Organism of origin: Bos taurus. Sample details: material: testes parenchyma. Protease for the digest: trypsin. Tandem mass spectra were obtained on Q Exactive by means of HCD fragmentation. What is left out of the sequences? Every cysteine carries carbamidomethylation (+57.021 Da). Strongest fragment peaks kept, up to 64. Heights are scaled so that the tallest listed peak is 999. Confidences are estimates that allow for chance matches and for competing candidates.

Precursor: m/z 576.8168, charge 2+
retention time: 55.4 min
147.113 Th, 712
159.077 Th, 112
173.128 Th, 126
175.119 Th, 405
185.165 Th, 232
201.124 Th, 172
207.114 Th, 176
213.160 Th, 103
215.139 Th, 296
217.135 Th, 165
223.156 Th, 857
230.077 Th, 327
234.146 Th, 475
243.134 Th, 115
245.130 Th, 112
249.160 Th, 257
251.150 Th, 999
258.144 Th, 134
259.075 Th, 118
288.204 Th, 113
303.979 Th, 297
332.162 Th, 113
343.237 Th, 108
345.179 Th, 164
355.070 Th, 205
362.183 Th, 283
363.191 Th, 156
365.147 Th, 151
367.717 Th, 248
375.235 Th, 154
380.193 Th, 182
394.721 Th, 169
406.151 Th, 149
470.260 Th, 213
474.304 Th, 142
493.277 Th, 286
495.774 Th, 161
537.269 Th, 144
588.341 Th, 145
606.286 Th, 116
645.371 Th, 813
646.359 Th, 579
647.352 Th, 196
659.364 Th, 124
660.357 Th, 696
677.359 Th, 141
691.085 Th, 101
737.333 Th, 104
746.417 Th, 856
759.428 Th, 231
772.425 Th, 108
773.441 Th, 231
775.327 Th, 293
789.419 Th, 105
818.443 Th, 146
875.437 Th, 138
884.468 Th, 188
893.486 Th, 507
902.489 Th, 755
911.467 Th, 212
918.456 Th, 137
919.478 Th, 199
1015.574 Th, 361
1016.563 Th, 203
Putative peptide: HLELPSIESK
P(correct): 0.99
PTMs: none | Formula: C51H85N13O17 | Intensity explained: 44% | Bonds covered: 8 of 9 | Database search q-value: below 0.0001 | From protein: Spectrin alpha chain, erythrocytic 1 (SPTA1, A0A9E7V607) | Measured neutral mass: 1151.619 Da | Order taken from the database: P5-S6
Explained peaks: 147.113 = y1 | 234.146 = y2 | 363.191 = y3 | 660.357 = y6 | 773.441 = y7 | 902.489 = y8 | 1015.574 = y9 | 251.150 = b2 | 380.193 = b3 | 493.277 = b4 | 677.359 = b6 | 919.478 = b8 | 345.179 = y3-H2O | 884.468 = y8-H2O | 362.183 = b3-H2O | 772.425 = b7-H2O | 223.156 = a2 | 173.128 = SI-CO internal | 201.124 = SI internal | 215.139 = LE-CO internal | 243.134 = LE internal